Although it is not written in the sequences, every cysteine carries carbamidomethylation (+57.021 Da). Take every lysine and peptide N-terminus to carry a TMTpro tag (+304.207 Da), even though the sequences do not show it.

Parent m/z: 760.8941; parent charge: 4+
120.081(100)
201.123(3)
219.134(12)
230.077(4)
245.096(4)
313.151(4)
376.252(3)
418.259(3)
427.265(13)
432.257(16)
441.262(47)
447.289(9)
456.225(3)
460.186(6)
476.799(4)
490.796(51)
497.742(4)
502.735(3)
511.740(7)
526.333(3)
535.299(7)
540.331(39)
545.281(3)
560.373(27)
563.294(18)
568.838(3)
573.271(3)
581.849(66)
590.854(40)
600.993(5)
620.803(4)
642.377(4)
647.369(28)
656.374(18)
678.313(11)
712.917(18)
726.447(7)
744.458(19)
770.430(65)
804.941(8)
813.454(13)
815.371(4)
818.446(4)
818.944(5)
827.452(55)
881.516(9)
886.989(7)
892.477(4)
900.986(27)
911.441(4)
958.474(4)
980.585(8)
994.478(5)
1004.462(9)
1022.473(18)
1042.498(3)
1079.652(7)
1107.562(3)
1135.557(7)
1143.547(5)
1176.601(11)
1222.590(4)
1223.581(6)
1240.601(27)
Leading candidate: AALPSHVVTMLDNFPTNLHPM[Oxidation]SQLS (prob. 75%); else AALPSHVVTMLDNFPTNLHP[Oxidation]MSQLS (prob. 20%)
Protein: Citrate synthase, mitochondrial (Cs, Q9CZU6); Residues: 145-169; Measured neutral mass: 3039.547 Da
Marked peaks (first sequence): 120.081 imm. F; 201.123 y2-H2O; 219.134 y2; 230.077 int DN; 245.096 int PM[Oxidation]; 313.151 int PTN; 376.252 b1; 432.257 b6-H2O 2+; 441.262 b6 2+; 447.289 b2; 460.186 int PM[Oxidation]SQ; 490.796 b7 2+; 540.331 b8 2+; 560.373 b3; 563.294 int PTNLH; 573.271 int PM[Oxidation]SQL; 581.849 b9-H2O 2+; 590.854 b9 2+; 620.803 y11 2+; 647.369 b10-H2O 2+; 656.374 b10 2+; 678.313 y6; 712.917 b11 2+; 726.447 b5-H2O; 744.458 b5; 770.430 b12 2+; 815.371 y7; 818.446 b13-H2O 2+; 818.944 b13-NH3 2+; 827.452 b13 2+; 881.516 b6; 892.477 b14-NH3 2+; 900.986 b14 2+; 980.585 b7; 1022.473 y18-NH3 2+; 1042.498 y9; 1079.652 b8; 1143.547 y10; 1176.601 y11-CH4SO; 1222.590 y11-H2O; 1223.581 y11-NH3; 1240.601 y11

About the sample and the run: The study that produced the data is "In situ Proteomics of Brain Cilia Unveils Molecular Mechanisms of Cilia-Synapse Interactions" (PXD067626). Biological source: Mus musculus. Sample conditions: extract: streptavidin-enriched biotinylated proteins; fraction: fraction 10. Protease for the digest: trypsin. The peptide ions were fragmented by HCD.